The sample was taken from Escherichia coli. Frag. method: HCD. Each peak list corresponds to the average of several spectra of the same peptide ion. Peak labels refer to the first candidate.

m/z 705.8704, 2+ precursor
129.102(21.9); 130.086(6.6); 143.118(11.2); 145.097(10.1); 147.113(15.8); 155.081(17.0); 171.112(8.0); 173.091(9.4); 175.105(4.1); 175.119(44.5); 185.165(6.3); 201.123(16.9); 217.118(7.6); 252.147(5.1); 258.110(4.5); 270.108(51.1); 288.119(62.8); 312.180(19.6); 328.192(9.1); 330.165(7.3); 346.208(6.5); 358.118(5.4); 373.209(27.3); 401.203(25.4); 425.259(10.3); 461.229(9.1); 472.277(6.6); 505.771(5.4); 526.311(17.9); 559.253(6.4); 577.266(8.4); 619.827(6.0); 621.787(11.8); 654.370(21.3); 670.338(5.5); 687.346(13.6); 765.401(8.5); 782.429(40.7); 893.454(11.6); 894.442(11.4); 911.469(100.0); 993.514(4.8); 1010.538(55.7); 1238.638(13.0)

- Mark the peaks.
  [(175.119, "y1 +R"), (312.180, "y2 +H"), (425.259, "y3 +L"), (526.311, "y4 +T"), (654.370, "y5 +Q"), (782.429, "y6 +Q"), (911.469, "y7 +E"), (1010.538, "y8 +V"), (505.771, "y8 2+"), (1238.638, "y10 +DL"), (619.827, "y10 2+"), (670.338, "y11 2+ +T"), (173.091, "b2 +AT"), (288.119, "b3 +D"), (401.203, "b4 +L"), (765.401, "y6-NH3"), (893.454, "y7-H2O"), (894.442, "y7-NH3"), (993.514, "y8-NH3"), (155.081, "b2-H2O"), (270.108, "b3-H2O"), (145.097, "a2"), (373.209, "a4"), (258.110, "EQ internal"), (328.192, "DLV internal"), (330.165, "TDL internal")]

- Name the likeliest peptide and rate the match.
  ATDLVEQQTLHR (prob. 99%)

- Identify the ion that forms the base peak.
  The ion observed at m/z 911.469 is y7. It represents the last 7 residues (EQQTLHR), charge 1+.

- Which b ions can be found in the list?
  b2, b3 and b4.

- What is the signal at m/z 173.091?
  What appears at m/z 173.091 is b2, namely the first 2 residues (AT), charge 1+.